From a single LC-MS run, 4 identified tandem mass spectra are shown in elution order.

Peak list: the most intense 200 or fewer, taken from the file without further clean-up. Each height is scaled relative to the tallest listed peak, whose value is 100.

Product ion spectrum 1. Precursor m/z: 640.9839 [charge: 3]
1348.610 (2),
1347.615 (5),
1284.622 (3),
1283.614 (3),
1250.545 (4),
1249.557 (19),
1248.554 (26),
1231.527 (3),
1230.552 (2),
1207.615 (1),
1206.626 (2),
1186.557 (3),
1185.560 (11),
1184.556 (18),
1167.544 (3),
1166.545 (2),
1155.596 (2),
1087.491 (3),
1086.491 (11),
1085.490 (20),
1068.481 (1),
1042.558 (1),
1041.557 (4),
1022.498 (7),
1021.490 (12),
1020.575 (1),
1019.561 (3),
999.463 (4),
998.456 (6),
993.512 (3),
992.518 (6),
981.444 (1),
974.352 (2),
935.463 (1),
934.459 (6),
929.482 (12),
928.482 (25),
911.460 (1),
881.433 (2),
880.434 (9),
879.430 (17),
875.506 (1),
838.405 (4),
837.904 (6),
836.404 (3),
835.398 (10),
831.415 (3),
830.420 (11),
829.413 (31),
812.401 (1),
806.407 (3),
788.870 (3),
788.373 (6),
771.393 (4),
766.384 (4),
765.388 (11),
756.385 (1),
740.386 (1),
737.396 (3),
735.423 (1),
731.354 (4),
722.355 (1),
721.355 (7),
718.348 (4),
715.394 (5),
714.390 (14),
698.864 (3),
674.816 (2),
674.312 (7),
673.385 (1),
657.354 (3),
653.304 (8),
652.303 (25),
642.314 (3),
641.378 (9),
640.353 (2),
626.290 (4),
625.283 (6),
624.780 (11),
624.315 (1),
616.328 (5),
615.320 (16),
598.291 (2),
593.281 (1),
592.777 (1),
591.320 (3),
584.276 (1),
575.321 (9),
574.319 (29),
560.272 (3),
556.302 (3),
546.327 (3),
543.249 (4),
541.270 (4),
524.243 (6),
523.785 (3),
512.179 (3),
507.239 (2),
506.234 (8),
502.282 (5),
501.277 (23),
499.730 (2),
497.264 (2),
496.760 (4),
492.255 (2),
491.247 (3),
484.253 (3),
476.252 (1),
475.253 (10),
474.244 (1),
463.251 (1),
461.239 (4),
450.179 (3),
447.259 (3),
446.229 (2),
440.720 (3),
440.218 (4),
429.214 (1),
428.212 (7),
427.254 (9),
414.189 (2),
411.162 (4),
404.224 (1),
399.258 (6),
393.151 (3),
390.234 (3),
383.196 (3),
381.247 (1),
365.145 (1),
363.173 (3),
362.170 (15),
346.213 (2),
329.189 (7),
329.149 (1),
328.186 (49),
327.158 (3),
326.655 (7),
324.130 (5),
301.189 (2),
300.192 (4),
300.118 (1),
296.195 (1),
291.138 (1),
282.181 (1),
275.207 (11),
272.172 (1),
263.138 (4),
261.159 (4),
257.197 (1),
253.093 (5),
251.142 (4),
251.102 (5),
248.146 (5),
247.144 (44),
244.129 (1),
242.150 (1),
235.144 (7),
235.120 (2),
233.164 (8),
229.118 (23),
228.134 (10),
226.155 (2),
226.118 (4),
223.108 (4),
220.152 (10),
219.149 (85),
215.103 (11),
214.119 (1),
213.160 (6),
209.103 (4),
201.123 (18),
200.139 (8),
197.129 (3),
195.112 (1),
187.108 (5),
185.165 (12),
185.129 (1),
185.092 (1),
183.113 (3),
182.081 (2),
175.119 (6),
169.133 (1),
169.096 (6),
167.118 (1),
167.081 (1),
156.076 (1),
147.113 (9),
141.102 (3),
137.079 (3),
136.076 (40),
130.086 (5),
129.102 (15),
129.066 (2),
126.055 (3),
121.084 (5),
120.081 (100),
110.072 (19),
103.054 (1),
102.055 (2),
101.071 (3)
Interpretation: VFVDLVYSYNM[+15.9949]PSDKK
Certainty: confident, 99%
Other possibilities: none
Fragment assignments:
120.081  imm(F)
121.084  imm(F) iso1
129.102  y1-H2O
130.086  y1-NH3
136.076  imm(Y)
137.079  imm(Y) iso1
147.113  y1
167.081  int(PS-H2O)
185.092  int(PS)
185.165  int(LV-CO)
187.108  y3-NH3^2+
201.123  int(DL-CO)
213.160  int(LV)
215.103  int(VD)
219.149  a2
220.152  a2 iso1
223.108  int(YS-CO)
229.118  int(DL)
235.144  int(VY-CO)
244.129  int(DK)
247.144  b2
248.146  b2 iso1
251.102  int(YS)
257.197  y2-H2O
263.138  int(VY)
275.207  y2
300.118  int(PSD)
328.186  int(VDL)
329.189  int(VDL) iso1
346.213  b3
362.170  int(FVD)
363.173  int(FVD) iso1
365.145  int(SYN)
390.234  y3
427.254  int(VDLV)
428.212  int(PSDK)
429.214  int(PSDK) iso1
461.239  b4
463.251  int(LVYS)
475.253  int(FVDL)
476.252  int(FVDL) iso1
491.247  int(DLVY)
492.255  int(DLVY) iso1
499.730  y8^2+
512.179  int(SYNM[+15.9949])
543.249  y9^2+
546.327  a5
574.319  b5
575.321  b5 iso1
592.777  y10-CH4SO^2+
593.281  y10-CH4SO^2+ iso1
624.780  y10^2+
625.283  y10^2+ iso1
642.314  y11-CH4SO^2+
657.354  y6-CH4SO
673.385  b6
674.312  y11^2+
674.816  y11^2+ iso1
721.355  y6
722.355  y6 iso1
771.393  y7-CH4SO
788.373  y13^2+
788.870  y13^2+ iso1
835.398  y7
836.404  y7 iso1
837.904  y14^2+
838.405  y14^2+ iso1
934.459  y8-CH4SO
935.463  y8-CH4SO iso1
998.456  y8
999.463  y8 iso1
1021.490  y9-CH4SO
1022.498  y9-CH4SO iso1
1085.490  y9
1086.491  y9 iso1
1087.491  y9 iso2
1184.556  y10-CH4SO
1185.560  y10-CH4SO iso1
1186.557  y10-CH4SO iso2
1230.552  y10-H2O
1231.527  y10-NH3
1248.554  y10
1249.557  y10 iso1
1347.615  b11
1348.610  b11 iso1

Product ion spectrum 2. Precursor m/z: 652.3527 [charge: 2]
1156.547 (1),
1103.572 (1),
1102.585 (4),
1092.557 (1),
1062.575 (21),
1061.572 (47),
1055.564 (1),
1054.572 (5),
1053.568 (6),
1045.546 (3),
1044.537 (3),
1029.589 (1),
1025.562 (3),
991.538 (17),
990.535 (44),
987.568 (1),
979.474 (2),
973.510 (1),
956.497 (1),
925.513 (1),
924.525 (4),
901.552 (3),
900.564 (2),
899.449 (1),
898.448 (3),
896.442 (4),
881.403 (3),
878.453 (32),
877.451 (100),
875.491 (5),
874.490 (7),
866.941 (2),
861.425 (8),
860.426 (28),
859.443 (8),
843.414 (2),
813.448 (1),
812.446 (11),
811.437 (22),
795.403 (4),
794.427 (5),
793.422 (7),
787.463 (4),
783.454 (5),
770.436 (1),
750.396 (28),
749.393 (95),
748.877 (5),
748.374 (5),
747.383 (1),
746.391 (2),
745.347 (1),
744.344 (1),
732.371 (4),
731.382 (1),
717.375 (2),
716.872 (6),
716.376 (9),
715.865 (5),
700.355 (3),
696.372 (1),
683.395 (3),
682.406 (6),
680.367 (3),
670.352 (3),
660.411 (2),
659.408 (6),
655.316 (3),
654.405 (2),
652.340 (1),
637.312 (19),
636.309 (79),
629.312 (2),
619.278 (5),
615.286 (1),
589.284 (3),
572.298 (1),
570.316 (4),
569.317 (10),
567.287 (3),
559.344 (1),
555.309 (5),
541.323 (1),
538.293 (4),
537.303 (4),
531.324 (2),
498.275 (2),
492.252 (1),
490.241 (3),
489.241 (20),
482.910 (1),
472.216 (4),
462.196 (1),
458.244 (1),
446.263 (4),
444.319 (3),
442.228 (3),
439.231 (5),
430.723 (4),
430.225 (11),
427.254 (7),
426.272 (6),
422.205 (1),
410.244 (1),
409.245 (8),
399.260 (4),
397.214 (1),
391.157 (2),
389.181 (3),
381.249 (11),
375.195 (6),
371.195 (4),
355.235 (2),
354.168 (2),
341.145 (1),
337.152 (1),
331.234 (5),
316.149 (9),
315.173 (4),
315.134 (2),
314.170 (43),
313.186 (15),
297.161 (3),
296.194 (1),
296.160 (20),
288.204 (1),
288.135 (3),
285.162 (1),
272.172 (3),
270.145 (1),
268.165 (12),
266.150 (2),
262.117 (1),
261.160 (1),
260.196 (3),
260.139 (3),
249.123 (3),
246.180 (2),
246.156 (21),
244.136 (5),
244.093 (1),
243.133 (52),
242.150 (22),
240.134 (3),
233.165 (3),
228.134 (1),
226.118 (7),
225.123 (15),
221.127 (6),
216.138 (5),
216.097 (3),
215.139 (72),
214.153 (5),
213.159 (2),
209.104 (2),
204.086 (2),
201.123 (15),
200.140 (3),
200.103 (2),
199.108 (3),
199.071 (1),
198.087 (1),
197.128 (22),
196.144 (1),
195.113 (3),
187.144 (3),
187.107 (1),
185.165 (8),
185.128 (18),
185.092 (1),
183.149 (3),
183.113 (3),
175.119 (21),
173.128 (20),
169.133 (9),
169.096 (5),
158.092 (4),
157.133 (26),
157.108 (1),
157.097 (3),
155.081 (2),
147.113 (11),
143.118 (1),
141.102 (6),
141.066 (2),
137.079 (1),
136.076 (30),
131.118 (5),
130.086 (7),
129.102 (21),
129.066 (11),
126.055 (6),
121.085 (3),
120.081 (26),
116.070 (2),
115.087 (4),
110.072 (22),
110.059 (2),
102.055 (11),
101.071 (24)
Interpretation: ELALQIFNEAR
Certainty: confident, 99%
Other possibilities: none
Fragment assignments:
101.071  imm(Q)
102.055  a1
120.081  imm(F)
121.085  imm(F) iso1
157.108  y1-H2O
157.133  int(LA-CO)
158.092  y1-NH3
175.119  y1
185.128  int(LA)
214.153  int(LQ-CO)
215.139  a2
216.097  int(NE-CO)
225.123  b2-H2O
233.165  int(IF-CO)
242.150  int(LQ)
243.133  b2
244.093  int(NE)
244.136  b2 iso1
246.156  y2
261.160  int(IF)
262.117  int(FN)
296.160  b3-H2O
297.161  b3-H2O iso1
313.186  int(ALQ)
314.170  b3
315.173  b3 iso1
355.235  int(LQI)
375.195  y3
399.260  a4
409.245  b4-H2O
426.272  int(LALQ)
427.254  b4
430.225  y7-H2O^2+
430.723  y7-H2O^2+ iso1
439.231  y7^2+
462.196  int(FNEA)
472.216  y4-NH3
489.241  y4
490.241  y4 iso1
537.303  b5-H2O
555.309  b5
619.278  y5-NH3
636.309  y5
637.312  y5 iso1
731.382  y6-H2O
732.371  y6-NH3
749.393  y6
750.396  y6 iso1
859.443  y7-H2O
860.426  y7-NH3
861.425  y7-NH3 iso1
877.451  y7
878.453  y7 iso1
973.510  y8-NH3
990.535  y8
991.538  y8 iso1
1044.537  y9-NH3
1045.546  y9-NH3 iso1
1061.572  y9
1062.575  y9 iso1
Likely co-fragmented peptide: RNVQALEIELQSQLALK (3+), giving y1 147.113, y2 260.196, y3 331.234, y4 444.319, b4 498.275, b5 569.317, y6 659.408, y7 787.463, b7 811.437, b8 924.525, y9 1029.589, b9 1053.568

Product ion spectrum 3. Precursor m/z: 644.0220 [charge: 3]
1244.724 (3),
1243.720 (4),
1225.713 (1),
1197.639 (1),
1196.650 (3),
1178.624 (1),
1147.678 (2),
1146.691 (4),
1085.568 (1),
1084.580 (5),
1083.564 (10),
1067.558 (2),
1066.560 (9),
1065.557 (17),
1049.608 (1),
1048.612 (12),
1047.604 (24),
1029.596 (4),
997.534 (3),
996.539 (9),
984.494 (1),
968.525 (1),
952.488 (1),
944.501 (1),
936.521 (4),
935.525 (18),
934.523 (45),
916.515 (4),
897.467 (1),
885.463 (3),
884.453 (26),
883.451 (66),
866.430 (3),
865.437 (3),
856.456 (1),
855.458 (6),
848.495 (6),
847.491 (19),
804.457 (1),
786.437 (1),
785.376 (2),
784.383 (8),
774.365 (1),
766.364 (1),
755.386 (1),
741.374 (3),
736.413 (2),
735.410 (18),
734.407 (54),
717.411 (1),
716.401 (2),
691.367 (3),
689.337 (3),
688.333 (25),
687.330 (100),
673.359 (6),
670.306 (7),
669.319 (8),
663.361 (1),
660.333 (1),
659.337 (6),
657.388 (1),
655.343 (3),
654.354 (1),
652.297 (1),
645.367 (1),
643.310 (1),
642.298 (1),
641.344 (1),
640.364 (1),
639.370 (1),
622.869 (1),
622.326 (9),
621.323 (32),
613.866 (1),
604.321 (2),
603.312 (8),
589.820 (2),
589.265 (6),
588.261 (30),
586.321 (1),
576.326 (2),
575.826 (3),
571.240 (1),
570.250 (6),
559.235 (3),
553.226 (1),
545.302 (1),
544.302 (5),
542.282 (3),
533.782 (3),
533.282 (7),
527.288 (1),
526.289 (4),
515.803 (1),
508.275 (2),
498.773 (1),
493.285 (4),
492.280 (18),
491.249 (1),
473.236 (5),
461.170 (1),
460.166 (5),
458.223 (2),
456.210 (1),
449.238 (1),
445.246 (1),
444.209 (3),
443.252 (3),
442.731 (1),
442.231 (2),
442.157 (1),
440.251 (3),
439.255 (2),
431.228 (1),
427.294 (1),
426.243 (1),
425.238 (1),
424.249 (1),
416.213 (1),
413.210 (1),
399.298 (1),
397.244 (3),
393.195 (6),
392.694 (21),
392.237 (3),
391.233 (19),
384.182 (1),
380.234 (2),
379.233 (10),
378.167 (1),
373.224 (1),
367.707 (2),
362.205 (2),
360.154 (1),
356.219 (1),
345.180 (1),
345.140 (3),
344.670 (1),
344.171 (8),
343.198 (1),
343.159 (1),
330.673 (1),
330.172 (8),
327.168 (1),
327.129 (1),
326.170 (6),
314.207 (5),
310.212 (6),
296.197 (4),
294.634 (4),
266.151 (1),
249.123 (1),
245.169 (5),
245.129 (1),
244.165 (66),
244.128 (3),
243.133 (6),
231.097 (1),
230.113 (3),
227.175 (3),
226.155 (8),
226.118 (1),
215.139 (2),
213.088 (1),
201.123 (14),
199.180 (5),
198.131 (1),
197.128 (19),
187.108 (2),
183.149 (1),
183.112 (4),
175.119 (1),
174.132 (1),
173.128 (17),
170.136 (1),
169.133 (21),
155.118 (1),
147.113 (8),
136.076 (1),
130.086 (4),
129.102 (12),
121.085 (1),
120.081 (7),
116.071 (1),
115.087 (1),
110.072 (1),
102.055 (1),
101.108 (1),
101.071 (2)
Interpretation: KDTQDVPVLSLLETFPK
Certainty: confident, 99%
Other possibilities: none
Fragment assignments:
101.071  imm(Q)
101.108  a1
102.055  imm(E)
120.081  imm(F)
121.085  imm(F) iso1
129.102  y1-H2O
130.086  y1-NH3
147.113  y1
169.133  int(VP-CO)
170.136  int(VP-CO) iso1
173.128  int(LS-CO)
174.132  int(LS-CO) iso1
183.112  int(LS-H2O)
197.128  int(VP)
198.131  int(VP) iso1
199.180  int(LL-CO)
201.123  int(LS)
213.088  int(ET-H2O)
215.139  int(LE-CO)
226.118  b2-H2O
226.155  y2-H2O
227.175  int(LL)
230.113  int(TQ)
231.097  int(ET)
243.133  int(LE)
244.128  b2
244.165  y2
245.129  int(FP)
245.169  y2 iso1
249.123  int(TF)
294.634  b5^2+
296.197  int(VPV)
310.212  int(PVL)
314.207  int(LSL)
327.129  int(DTQ-H2O)
327.168  b3-H2O
343.159  int(QDV)
344.171  b6^2+
344.670  b6^2+ iso1
345.140  int(DTQ)
345.180  b3
356.219  int(LLE)
360.154  int(ETF-H2O)
367.707  y6^2+
373.224  y3-H2O
378.167  int(ETF)
384.182  b7-NH3^2+
391.233  y3
392.237  y3 iso1
392.694  b7^2+
393.195  b7^2+ iso1
397.244  int(PVLS)
424.249  y7^2+
427.294  int(LSLL)
442.231  b8^2+
442.731  b8^2+ iso1
443.252  int(SLLE)
444.209  int(TQDV)
456.210  b4-NH3
460.166  int(DTQD)
461.170  int(DTQD) iso1
473.236  b4
491.249  int(LETF)
492.280  y4
493.285  y4 iso1
498.773  b9^2+
533.282  b10-H2O^2+
533.782  b10-H2O^2+ iso1
542.282  b10^2+
570.250  b5-H2O
571.240  b5-NH3
588.261  b5
589.265  b5 iso1
589.820  b11-H2O^2+
603.312  y5-H2O
604.321  y5-H2O iso1
621.323  y5
622.326  y5 iso1
659.337  a6
669.319  b6-H2O
670.306  b6-NH3
687.330  b6
688.333  b6 iso1
689.337  b6 iso2
716.401  y6-H2O
734.407  y6
735.410  y6 iso1
736.413  y6 iso2
766.364  b7-H2O
784.383  b7
847.491  y7
848.495  y7 iso1
855.458  a8
856.456  a8 iso1
865.437  b8-H2O
883.451  b8
884.453  b8 iso1
885.463  b8 iso2
916.515  y8-H2O
934.523  y8
935.525  y8 iso1
936.521  y8 iso2
996.539  b9
997.534  b9 iso1
1029.596  y9-H2O
1047.604  y9
1048.612  y9 iso1
1049.608  y9 iso2
1065.557  b10-H2O
1066.560  b10-H2O iso1
1067.558  b10-H2O iso2
1083.564  b10
1196.650  b11
1225.713  y11-H2O
1243.720  y11
1244.724  y11 iso1

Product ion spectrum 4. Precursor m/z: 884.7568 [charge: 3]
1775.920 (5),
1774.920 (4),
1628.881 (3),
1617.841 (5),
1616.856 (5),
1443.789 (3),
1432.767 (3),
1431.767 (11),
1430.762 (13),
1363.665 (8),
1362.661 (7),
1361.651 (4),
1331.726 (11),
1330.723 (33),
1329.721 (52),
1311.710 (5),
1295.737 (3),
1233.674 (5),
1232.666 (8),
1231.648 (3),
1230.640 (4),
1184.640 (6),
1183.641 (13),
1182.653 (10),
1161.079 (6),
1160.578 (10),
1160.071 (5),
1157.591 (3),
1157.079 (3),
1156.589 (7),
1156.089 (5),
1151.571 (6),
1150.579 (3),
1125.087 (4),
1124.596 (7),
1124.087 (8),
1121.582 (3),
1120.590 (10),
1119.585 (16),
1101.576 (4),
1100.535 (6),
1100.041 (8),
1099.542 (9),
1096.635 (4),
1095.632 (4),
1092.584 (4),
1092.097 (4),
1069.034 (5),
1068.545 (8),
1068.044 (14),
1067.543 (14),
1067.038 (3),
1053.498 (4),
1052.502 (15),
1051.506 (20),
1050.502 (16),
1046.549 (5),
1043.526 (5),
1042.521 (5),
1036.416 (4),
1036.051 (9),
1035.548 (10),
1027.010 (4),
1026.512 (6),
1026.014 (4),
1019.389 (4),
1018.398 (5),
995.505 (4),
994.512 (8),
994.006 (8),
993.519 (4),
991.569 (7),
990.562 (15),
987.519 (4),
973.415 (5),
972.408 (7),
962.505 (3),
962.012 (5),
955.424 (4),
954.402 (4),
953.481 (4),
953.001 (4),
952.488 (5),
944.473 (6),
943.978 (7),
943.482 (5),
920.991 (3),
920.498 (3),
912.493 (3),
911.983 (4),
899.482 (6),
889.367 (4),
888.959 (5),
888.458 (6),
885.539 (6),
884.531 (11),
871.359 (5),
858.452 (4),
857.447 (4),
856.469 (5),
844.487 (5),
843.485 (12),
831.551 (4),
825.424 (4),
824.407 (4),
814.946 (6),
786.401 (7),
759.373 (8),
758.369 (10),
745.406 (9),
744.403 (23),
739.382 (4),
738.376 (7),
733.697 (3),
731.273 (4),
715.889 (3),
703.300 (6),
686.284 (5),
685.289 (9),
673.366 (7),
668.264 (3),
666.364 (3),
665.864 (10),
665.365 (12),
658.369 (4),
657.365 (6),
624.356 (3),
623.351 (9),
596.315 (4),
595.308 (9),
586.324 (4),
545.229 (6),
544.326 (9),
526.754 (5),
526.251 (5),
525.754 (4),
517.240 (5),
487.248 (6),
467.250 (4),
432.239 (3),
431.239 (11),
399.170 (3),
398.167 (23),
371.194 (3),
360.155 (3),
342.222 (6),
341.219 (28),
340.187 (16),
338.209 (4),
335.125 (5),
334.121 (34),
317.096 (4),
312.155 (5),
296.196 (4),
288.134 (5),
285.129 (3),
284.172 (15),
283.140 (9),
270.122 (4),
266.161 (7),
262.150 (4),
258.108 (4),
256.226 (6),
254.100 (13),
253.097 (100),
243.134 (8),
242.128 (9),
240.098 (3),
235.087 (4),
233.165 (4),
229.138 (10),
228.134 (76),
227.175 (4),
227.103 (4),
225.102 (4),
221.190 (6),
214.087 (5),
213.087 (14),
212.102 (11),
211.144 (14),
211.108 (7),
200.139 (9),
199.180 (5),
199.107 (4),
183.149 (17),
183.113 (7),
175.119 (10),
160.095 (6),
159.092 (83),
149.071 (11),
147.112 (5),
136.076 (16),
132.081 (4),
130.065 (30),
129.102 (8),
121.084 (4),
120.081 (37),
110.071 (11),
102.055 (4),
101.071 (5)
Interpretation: WM[+15.9949]PNADFGTWTPLEFVAELFHK
Certainty: confident, 98%
Other possibilities: none
Fragment assignments:
102.055  imm(E)
110.071  imm(H)
120.081  imm(F)
121.084  imm(F) iso1
129.102  y1-H2O
147.112  y1
159.092  imm(W)
160.095  imm(W) iso1
266.161  y2-H2O
270.122  b2-CH4SO
283.140  int(PNA)
284.172  y2
334.121  b2
335.125  b2 iso1
340.187  int(PLE)
398.167  int(PNAD)
399.170  int(PNAD) iso1
431.239  y3
432.239  y3 iso1
544.326  y4
586.324  int(PLEFV)
657.365  int(PLEFVA)
658.369  int(PLEFVA) iso1
665.365  y11^2+
665.864  y11^2+ iso1
666.364  y11^2+ iso2
673.366  y5
715.889  y12^2+
731.273  b6
744.403  y6
745.406  y6 iso1
952.488  y16-H2O^2+
1018.398  b9-H2O
1036.416  b9
1101.576  y9-H2O
1119.585  y9
1120.590  y9 iso1
1151.571  y20-NH3^2+
1160.071  y20^2+
1160.578  y20^2+ iso1
1161.079  y20^2+ iso2
1232.666  y10
1233.674  y10 iso1
1311.710  y11-H2O
1329.721  y11
1330.723  y11 iso1
1331.726  y11 iso2
1430.762  y12
1431.767  y12 iso1
1432.767  y12 iso2
1616.856  y13
1774.920  y15
1775.920  y15 iso1

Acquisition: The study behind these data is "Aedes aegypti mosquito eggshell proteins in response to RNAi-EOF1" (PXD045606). Organism: Aedes aegypti aegypti. Aedes aegypti females were injected with dsRNA against eggshell organizing factor 1 (EOF1) or a firefly luciferase control, then blood fed. Eggshells from mature follicles were isolated and their proteins compared by proteomics to find proteins changed by EOF1 knockdown. Experimental condition: material: eggshell from mature ovarian follicles; extract: 6 M guanidine hydrochloride extraction, gel band; time: 4 days after blood meal. Protease: trypsin. Instrument used: Q Exactive Plus.